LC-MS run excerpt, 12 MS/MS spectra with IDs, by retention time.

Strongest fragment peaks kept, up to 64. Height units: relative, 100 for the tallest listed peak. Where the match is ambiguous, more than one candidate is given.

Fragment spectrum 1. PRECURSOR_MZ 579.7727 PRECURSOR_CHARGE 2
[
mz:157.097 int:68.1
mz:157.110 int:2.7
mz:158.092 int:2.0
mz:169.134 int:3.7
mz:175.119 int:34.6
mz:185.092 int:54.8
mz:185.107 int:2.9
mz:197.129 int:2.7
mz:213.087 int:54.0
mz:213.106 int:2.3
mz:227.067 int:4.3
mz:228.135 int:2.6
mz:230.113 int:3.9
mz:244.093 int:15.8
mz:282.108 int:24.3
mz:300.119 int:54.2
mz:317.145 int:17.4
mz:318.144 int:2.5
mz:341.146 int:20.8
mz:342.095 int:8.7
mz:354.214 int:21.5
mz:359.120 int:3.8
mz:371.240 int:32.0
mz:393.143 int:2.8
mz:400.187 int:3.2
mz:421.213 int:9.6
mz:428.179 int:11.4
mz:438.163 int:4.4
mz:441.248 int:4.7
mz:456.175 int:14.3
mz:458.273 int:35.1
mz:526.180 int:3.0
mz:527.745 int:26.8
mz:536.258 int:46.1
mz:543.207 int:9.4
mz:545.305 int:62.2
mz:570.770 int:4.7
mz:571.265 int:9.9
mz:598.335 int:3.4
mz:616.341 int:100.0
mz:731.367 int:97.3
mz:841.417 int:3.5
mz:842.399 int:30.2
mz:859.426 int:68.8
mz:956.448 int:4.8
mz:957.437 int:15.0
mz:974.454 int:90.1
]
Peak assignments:
y1: 175.119
y3: 371.240
y4: 458.273
y5: 545.305
y6: 616.341
y7: 731.367
y8: 859.426
y9: 974.454
y10^2: 536.258
b2: 185.092
b3: 300.119
b4: 428.179
b5: 543.207
y1-H2O: 157.110
y1-NH3: 158.092
y3-NH3: 354.214
y4-NH3: 441.248
y6-H2O: 598.335
y8-H2O: 841.417
y8-NH3: 842.399
y8-H2O^2: 421.213
y9-H2O: 956.448
y10-NH3^2: 527.745
b3-H2O: 282.108
b5-NH3: 526.180
a2: 157.097
precursor-H2O^2: 570.770
precursor-NH3^2: 571.265
internal PV-CO: 169.134
internal PV: 197.129
internal PD: 213.087
internal DQ: 244.093
internal PDQ: 341.146
internal DQD: 359.120
internal PDQD: 456.175
Call: SPDQDASSPVR (99%)
PTMs: none
Calculated monoisotopic mass: 1157.5313 Da
Taxon: Ruegeria pomeroyi

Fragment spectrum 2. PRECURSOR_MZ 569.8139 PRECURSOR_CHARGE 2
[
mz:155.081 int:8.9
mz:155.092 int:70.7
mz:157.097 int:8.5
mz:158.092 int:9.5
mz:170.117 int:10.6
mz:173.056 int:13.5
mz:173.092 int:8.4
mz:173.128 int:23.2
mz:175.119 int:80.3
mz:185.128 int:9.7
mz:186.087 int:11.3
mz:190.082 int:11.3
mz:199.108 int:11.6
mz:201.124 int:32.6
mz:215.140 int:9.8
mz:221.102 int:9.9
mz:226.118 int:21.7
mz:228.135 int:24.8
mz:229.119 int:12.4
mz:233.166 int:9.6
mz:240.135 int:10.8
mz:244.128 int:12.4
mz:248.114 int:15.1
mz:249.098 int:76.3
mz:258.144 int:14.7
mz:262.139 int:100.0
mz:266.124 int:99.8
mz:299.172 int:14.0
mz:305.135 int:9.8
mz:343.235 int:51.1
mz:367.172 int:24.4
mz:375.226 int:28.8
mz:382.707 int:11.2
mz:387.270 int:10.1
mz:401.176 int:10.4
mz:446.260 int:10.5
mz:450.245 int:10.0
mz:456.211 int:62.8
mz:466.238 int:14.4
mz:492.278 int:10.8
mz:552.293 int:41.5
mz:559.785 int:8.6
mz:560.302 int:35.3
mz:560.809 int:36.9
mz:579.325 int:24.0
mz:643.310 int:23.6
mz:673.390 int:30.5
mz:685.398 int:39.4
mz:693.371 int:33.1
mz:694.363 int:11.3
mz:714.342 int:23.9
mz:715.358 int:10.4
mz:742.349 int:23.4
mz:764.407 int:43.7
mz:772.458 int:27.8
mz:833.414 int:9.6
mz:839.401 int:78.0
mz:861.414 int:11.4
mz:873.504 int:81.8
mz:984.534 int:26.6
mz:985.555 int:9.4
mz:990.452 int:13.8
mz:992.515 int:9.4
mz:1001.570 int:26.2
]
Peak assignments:
y2: 262.139
y3: 375.226
y4: 446.260
y5: 560.302
y6: 673.390
y7: 772.458
y8: 873.504
y9: 1001.570
b2: 266.124
b3: 367.172
b4: 466.238
b5: 579.325
b6: 693.371
b7: 764.407
b7^2: 382.707
b9: 992.515
y2-H2O: 244.128
y9-NH3: 984.534
y9-H2O^2: 492.278
b2-H2O: 248.114
b2-NH3: 249.098
precursor-H2O^2: 560.809
internal NA-CO: 158.092
internal TV-CO: 173.128
internal AL: 185.128
internal NA: 186.087
internal TV: 201.124
internal LN: 228.135
internal LD: 229.119
internal LNA: 299.172
Call: HQTVLNALDK (99%)
PTMs: none
Calculated monoisotopic mass: 1137.6142 Da
Taxon: Ruegeria pomeroyi

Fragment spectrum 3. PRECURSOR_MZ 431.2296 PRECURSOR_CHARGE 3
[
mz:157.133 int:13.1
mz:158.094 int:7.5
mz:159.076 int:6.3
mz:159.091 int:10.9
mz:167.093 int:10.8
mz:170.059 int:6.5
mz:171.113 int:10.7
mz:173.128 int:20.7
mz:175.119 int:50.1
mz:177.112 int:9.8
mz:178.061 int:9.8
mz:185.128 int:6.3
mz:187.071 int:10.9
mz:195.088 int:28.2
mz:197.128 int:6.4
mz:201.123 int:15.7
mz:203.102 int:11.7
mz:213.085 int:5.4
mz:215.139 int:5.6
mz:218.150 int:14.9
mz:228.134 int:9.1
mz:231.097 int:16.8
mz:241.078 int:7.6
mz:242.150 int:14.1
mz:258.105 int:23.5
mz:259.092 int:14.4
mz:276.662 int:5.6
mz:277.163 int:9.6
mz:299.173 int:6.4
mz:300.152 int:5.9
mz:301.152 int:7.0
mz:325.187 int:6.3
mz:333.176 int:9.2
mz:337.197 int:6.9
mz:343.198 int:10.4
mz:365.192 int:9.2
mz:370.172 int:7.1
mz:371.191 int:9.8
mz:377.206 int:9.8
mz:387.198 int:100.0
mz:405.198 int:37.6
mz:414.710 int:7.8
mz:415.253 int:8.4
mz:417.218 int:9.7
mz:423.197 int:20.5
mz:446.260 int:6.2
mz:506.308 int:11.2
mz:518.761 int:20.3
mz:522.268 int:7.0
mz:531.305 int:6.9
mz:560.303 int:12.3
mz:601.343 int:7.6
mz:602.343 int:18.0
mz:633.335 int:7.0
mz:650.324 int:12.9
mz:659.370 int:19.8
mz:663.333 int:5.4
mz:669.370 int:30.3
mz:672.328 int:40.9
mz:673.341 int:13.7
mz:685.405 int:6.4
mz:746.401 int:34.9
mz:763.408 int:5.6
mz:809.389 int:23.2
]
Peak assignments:
y1: 175.119
y3: 387.198
y6: 672.328
y7: 809.389
y7^2: 405.198
y10^2: 518.761
y1-NH3: 158.094
y3-NH3: 370.172
b7-H2O: 602.343
internal GAV: 228.134
internal AIG: 242.150
internal GAVH: 365.192
internal HGLD: 423.197
Call: AAIGAVHGLDPDR (90%)
PTMs: none
Calculated monoisotopic mass: 1290.6680 Da
Taxon: Ruegeria pomeroyi

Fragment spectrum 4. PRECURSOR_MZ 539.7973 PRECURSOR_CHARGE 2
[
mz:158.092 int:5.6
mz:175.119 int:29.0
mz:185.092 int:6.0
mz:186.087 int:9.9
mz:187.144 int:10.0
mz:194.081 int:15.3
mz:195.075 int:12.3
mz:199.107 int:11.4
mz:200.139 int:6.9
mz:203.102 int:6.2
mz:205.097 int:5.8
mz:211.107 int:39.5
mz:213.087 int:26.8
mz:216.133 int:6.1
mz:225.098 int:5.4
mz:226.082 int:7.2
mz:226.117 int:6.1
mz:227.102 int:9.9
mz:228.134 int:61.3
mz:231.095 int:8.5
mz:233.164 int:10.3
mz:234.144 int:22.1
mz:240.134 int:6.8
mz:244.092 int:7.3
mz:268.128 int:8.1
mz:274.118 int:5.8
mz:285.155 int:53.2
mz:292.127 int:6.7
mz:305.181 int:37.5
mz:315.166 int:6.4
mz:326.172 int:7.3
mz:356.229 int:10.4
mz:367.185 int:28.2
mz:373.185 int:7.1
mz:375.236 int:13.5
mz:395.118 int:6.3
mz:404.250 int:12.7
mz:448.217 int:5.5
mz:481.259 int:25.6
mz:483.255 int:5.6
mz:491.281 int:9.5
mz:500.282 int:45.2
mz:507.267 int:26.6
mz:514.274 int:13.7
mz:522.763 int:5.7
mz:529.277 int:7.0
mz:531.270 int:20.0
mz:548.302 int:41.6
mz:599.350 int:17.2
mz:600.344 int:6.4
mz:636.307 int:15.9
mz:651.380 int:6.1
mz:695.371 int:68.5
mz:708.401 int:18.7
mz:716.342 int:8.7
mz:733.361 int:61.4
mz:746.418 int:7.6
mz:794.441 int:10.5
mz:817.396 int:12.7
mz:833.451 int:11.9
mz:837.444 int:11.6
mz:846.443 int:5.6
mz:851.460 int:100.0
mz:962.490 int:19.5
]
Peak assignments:
y2: 234.144
y3: 305.181
y4: 404.250
y5: 491.281
y6: 548.302
y7: 695.371
y8: 794.441
y9: 851.460
b2: 228.134
b3: 285.155
y2-H2O: 216.133
y9-H2O: 833.451
y10-NH3: 962.490
y10-H2O^2: 481.259
b2-NH3: 211.107
b3-NH3: 268.128
a2: 200.139
internal QG-CO: 158.092
internal QG: 186.087
internal FG: 205.097
internal FGS-H2O: 274.118
internal FGS: 292.127
internal GSVA: 315.166
Call: VQGVFGSVASK (99%)
PTMs: none
Calculated monoisotopic mass: 1077.5819 Da
Taxon: Ruegeria pomeroyi
Apparently also in the isolation window: ETLPEGFQR (2+), giving y1 175.119, b2 231.095, y4 507.267, y5 636.307, y6 733.361, y7 846.443

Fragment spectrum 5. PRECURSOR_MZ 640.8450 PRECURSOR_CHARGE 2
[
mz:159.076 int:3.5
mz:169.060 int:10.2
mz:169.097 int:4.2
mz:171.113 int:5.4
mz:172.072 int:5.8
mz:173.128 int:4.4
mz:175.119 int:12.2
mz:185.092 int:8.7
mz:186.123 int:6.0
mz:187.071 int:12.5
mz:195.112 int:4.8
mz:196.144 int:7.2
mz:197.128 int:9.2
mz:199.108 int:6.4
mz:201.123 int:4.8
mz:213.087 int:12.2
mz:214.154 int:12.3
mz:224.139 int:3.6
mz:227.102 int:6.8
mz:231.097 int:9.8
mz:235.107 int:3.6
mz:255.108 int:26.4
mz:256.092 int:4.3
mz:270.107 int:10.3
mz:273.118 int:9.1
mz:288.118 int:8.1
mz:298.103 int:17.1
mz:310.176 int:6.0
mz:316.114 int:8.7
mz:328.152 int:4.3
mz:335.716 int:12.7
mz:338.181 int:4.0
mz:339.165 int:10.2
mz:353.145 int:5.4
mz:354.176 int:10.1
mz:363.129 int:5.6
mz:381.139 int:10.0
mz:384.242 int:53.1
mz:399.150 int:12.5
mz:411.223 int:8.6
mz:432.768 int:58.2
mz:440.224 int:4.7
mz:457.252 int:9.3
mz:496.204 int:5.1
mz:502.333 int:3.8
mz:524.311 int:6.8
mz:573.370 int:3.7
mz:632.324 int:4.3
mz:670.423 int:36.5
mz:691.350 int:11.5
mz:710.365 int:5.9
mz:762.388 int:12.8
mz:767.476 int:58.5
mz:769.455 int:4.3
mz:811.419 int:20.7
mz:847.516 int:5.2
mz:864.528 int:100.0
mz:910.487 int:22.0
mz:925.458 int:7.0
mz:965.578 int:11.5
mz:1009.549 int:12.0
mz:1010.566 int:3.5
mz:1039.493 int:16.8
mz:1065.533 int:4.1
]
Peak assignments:
y1: 175.119
y4: 502.333
y5: 573.370
y6: 670.423
y6^2: 335.716
y7: 767.476
y7^2: 384.242
y8: 864.528
y8^2: 432.768
y9: 965.578
b2: 187.071
b3: 316.114
b2-H2O: 169.060
b3-H2O: 298.103
b4-H2O: 399.150
b5-H2O: 496.204
a2: 159.076
a3: 288.118
internal PA: 169.097
internal TP-CO: 171.113
internal PP: 195.112
internal TP: 199.108
internal ET-H2O: 213.087
internal ET: 231.097
internal ETP: 328.152
Call: EGETPPPALTIR (99%)
PTMs: none
Calculated monoisotopic mass: 1279.6772 Da

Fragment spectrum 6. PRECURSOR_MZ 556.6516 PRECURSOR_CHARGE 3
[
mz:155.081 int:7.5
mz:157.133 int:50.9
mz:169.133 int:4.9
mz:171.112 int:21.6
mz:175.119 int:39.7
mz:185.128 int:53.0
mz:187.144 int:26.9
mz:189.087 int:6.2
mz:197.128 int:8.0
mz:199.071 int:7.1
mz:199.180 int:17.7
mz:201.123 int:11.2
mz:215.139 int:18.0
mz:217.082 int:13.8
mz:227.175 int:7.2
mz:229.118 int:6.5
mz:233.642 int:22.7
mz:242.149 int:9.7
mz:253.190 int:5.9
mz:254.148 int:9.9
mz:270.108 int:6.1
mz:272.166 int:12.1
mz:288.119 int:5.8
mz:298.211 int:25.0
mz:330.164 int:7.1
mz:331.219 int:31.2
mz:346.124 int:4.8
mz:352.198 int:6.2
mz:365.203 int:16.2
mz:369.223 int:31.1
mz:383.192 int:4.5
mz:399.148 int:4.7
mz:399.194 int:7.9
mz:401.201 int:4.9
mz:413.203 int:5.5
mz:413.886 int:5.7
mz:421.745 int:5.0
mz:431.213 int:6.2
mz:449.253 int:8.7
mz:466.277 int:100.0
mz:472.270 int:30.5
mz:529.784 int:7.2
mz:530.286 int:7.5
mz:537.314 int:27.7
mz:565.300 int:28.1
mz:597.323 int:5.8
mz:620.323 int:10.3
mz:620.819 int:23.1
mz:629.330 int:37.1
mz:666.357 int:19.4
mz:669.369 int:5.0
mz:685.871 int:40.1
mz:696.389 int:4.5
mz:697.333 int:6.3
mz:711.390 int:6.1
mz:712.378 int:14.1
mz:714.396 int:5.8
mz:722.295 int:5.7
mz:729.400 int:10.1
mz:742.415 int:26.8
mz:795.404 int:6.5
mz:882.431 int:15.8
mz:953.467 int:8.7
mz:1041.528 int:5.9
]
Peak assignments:
y1: 175.119
y2: 331.219
y6: 729.400
y6^2: 365.203
y7^2: 421.745
y8^2: 472.270
y9^2: 529.784
y10^2: 565.300
y11^2: 629.330
y12^2: 685.871
y13^2: 742.415
b2: 185.128
b3: 298.211
y6-H2O: 711.390
y6-NH3: 712.378
y9-NH3: 1041.528
y11-H2O^2: 620.323
y11-NH3^2: 620.819
a2: 157.133
internal PV-CO: 169.133
internal TL-CO: 187.144
internal DT-CO: 189.087
internal PV: 197.128
internal DT-H2O: 199.071
internal LL-CO: 199.180
internal TL: 215.139
internal DT: 217.082
internal LL: 227.175
internal LQ: 242.149
internal ADT-H2O: 270.108
internal ADT: 288.119
internal DTL: 330.164
internal ADTL: 401.201
y9^2 isotope: 530.286
Call: ALLLQADTLPVSDRR (99%)
PTMs: none
Calculated monoisotopic mass: 1666.9366 Da
Taxon: Ruegeria pomeroyi
Apparently also in the isolation window: AVTLTDLASEEAPPPR (3+), giving b2 171.112, y3 369.223, y4 466.277, y5 537.314, y6 666.357, y7 795.404, y8 882.431, y9 953.467

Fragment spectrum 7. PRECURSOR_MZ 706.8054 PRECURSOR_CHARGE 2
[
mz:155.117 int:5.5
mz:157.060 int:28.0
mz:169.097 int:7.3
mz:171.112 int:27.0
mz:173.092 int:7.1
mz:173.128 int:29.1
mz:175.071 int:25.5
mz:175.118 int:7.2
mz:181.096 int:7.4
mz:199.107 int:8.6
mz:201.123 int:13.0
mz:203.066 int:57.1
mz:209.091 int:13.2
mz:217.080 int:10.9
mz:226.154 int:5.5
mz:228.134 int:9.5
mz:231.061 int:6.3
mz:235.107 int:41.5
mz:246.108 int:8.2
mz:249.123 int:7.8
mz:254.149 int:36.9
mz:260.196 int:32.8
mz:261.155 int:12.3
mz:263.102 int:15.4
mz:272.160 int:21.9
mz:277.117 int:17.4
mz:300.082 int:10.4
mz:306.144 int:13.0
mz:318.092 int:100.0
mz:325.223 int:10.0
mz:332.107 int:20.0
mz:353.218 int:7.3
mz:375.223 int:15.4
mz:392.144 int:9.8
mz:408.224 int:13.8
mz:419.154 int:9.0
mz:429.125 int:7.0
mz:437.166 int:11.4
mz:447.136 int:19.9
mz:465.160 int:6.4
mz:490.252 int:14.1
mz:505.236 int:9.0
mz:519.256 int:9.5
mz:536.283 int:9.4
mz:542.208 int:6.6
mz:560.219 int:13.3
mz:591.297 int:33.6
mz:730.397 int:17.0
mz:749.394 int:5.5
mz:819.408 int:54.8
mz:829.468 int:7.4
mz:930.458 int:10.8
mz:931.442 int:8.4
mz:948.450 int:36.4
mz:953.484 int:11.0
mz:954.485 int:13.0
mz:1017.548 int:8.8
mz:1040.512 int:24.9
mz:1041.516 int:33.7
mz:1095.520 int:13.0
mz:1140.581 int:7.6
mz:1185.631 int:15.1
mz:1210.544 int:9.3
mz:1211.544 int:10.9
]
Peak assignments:
y2: 260.196
y3: 375.223
y4: 490.252
y5: 591.297
y7: 819.408
y8: 948.450
y9: 1095.520
y10: 1210.544
b2: 203.066
b3: 318.092
b4: 465.160
b3-H2O: 300.082
a2: 175.071
a4: 437.166
internal DTD: 332.107
internal DFE: 392.144
internal DTDD: 447.136
y10 isotope: 1211.544
Call: SDDFELDTDDLK (99%)
PTMs: none
Calculated monoisotopic mass: 1411.5991 Da
Taxon: Ruegeria pomeroyi
Apparently also in the isolation window: VATVSGFNVQFNK (2+), giving b2 171.112, y2 261.155, b3 272.160, y3 408.224, y4 536.283, y6 749.394, y8 953.484, y9 1040.512

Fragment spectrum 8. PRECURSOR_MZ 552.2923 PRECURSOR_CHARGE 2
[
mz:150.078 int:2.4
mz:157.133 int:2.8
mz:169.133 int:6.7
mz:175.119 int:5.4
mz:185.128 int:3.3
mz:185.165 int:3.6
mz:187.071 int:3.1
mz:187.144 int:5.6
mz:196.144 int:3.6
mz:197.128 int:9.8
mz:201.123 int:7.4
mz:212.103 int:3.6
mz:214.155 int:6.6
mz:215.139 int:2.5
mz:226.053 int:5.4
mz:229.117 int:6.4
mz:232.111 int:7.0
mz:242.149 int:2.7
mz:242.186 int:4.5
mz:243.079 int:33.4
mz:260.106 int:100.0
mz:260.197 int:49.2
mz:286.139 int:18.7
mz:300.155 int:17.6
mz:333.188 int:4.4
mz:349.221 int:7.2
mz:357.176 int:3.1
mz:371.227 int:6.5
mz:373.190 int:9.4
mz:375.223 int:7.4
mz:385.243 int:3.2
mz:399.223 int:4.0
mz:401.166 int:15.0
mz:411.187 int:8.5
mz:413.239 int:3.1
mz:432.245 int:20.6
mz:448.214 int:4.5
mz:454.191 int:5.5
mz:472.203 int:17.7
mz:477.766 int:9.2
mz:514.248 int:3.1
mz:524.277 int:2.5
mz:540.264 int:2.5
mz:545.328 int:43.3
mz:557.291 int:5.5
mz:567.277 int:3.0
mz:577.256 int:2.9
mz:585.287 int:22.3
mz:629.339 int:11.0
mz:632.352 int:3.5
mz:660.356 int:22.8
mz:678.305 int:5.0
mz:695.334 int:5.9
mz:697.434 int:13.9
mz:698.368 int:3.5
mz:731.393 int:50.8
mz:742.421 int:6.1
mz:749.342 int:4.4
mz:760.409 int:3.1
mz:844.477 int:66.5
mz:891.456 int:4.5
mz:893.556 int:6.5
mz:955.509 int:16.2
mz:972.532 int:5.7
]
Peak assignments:
y2: 260.197
y3: 375.223
y4: 432.245
y5: 545.328
y6: 660.356
y7: 731.393
y8: 844.477
y9: 972.532
b2: 260.106
b3: 373.190
y2-H2O: 242.186
y9-NH3: 955.509
y9-H2O^2: 477.766
b2-NH3: 243.079
a2: 232.111
internal IA-CO: 157.133
internal IA: 185.128
internal AD: 187.071
internal DL-CO: 201.123
internal QI-CO: 214.155
internal DL: 229.117
internal QI: 242.149
internal DLG: 286.139
internal IAD: 300.155
internal ADLG: 357.176
internal LGDI: 399.223
internal DLGD: 401.166
internal IADL: 413.239
Call: MQIADLGDIK (99%)
PTMs: none
Calculated monoisotopic mass: 1102.5692 Da
Taxon: Ruegeria pomeroyi

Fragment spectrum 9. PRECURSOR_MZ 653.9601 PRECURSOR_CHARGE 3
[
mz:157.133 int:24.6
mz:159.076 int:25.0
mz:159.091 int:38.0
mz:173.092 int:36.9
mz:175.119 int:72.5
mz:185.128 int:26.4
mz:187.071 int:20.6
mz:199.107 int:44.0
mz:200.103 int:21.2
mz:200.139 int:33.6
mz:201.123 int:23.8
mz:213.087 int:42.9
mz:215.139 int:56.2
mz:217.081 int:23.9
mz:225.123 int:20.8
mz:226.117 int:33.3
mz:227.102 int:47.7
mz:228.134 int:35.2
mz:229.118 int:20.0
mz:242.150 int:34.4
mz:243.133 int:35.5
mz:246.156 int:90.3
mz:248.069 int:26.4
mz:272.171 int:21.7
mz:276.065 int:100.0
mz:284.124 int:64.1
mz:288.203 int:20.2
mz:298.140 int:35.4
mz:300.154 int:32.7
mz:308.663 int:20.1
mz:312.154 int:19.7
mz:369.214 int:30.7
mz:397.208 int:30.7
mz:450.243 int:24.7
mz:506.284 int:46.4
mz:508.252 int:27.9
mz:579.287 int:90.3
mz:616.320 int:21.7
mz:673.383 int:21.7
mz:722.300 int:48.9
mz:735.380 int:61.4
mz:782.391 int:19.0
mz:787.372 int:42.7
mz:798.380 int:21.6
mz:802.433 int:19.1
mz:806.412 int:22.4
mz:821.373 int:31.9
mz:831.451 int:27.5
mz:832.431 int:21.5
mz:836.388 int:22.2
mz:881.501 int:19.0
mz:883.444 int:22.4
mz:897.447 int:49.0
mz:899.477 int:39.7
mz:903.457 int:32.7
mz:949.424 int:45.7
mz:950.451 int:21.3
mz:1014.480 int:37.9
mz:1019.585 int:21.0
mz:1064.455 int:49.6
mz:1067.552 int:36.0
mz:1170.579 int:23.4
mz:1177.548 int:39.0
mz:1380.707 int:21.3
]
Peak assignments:
y1: 175.119
y2: 246.156
y4: 508.252
y5: 579.287
y7: 735.380
y8: 806.412
b2: 242.150
b2-NH3: 225.123
Call: LQFDM(+15.99)SAETDAGVAFDAR (90%)
PTMs: oxidation on M5
Calculated monoisotopic mass: 1958.8680 Da
Taxon: Ruegeria pomeroyi

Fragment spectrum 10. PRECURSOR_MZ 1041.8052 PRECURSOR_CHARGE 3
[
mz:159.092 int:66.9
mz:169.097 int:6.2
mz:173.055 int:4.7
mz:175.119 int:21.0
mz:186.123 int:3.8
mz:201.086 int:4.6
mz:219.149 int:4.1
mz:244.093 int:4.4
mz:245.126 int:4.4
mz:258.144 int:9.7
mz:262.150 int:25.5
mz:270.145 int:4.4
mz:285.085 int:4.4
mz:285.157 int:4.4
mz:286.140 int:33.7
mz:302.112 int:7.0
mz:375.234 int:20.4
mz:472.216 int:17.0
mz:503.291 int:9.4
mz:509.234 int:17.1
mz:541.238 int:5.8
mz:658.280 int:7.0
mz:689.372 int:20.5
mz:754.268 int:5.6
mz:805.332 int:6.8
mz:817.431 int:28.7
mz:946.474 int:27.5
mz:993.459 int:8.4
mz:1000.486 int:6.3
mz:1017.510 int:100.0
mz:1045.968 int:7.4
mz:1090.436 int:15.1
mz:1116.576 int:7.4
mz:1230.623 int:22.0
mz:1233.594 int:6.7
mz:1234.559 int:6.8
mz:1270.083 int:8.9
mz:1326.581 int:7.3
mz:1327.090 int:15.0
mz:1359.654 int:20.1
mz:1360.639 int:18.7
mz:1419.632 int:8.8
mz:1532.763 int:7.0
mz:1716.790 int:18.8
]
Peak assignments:
y1: 175.119
y2: 262.150
y3: 375.234
y4: 503.291
y5: 689.372
y6: 817.431
y7: 946.474
y8: 1017.510
y9: 1116.576
y10: 1230.623
y11: 1359.654
y23^2: 1326.581
y24^2: 1419.632
b2: 173.055
b3: 286.140
b4: 472.216
b6: 658.280
y2-NH3: 245.126
y8-NH3: 1000.486
a3: 258.144
internal AE: 201.086
internal EN: 244.093
internal NVA: 285.157
internal WD: 302.112
imm W: 159.092
y23^2 isotope: 1327.090
Call: DGLWDAFNGYHMGQTAENVAEQWQISR (99%)
PTMs: none
Calculated monoisotopic mass: 3122.3941 Da
Taxon: Ruegeria pomeroyi

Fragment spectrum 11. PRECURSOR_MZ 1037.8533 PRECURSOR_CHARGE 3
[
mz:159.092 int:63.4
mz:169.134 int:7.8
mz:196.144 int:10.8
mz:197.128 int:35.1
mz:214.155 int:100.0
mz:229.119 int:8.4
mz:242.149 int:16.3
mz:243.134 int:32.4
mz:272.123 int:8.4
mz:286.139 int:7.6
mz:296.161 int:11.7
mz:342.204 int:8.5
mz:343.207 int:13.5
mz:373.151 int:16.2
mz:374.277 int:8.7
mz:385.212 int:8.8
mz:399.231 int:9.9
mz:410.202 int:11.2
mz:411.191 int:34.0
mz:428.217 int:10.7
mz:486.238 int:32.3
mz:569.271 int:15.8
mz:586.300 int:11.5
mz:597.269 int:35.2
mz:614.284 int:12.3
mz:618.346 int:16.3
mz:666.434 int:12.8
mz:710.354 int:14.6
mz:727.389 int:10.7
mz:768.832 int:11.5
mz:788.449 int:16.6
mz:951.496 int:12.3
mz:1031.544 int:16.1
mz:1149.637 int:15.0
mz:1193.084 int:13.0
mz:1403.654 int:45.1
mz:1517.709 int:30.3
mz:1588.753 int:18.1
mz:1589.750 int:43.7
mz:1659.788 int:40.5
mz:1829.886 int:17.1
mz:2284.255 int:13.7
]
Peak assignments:
y3: 374.277
y5: 618.346
y7: 788.449
y9: 1031.544
y13: 1403.654
y14: 1517.709
y15: 1588.753
y16: 1659.788
y18: 1829.886
y23^2: 1193.084
b2: 242.149
b4: 428.217
b5: 614.284
b6: 727.389
b3-NH3: 296.161
b4-H2O: 410.202
b4-NH3: 411.191
b5-NH3: 597.269
b6-NH3: 710.354
b8-H2O: 951.496
b10-H2O: 1149.637
a2: 214.155
a5: 586.300
internal EV: 229.119
internal IE: 243.134
internal VDG: 272.123
internal DGL: 286.139
internal IEV: 342.204
internal ADW: 373.151
internal IADW: 486.238
imm W: 159.092
Call: QIADWIIEVVDGLAANGEDANEAVEDKVK (90%)
PTMs: none
Calculated monoisotopic mass: 3110.5408 Da
Taxon: Ruegeria pomeroyi

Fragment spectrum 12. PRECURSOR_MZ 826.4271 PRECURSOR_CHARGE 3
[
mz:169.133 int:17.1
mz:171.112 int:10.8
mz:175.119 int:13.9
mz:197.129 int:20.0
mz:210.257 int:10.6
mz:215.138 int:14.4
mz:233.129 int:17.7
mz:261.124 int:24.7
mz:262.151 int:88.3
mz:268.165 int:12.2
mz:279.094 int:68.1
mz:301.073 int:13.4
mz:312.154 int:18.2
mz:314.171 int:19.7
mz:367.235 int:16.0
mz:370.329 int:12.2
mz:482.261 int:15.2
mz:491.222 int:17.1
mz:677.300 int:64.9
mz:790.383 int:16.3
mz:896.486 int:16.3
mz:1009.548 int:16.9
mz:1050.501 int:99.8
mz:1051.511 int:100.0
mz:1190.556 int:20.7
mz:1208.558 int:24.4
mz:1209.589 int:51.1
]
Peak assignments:
y1: 175.119
y2: 262.151
y5: 491.222
y6: 677.300
y7: 790.383
y9: 1050.501
y11: 1208.558
b2: 215.138
b9: 896.486
b10: 1009.548
y11-H2O: 1190.556
b2-H2O: 197.129
b3-H2O: 312.154
internal VA: 171.112
internal PY-CO: 233.129
internal PY: 261.124
internal PVA: 268.165
internal AEL: 314.171
internal PVAV: 367.235
y9 isotope: 1051.511
Call: LTDPVAVAELFLGTPYLWGGDSR (90%)
PTMs: none
Calculated monoisotopic mass: 2476.2638 Da
Taxon: Ruegeria pomeroyi

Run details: Species listed for the study: Alteromonas macleodii and Ruegeria pomeroyi DSS-3. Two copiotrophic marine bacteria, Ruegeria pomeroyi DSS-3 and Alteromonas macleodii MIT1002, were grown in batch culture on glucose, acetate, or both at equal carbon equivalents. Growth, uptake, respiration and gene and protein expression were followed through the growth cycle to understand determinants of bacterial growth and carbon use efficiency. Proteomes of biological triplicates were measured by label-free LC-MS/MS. Recorded for this sample: strain: DSS-3; material: cells; medium: acetate. The digestion used trypsin. Data acquired on Orbitrap Fusion.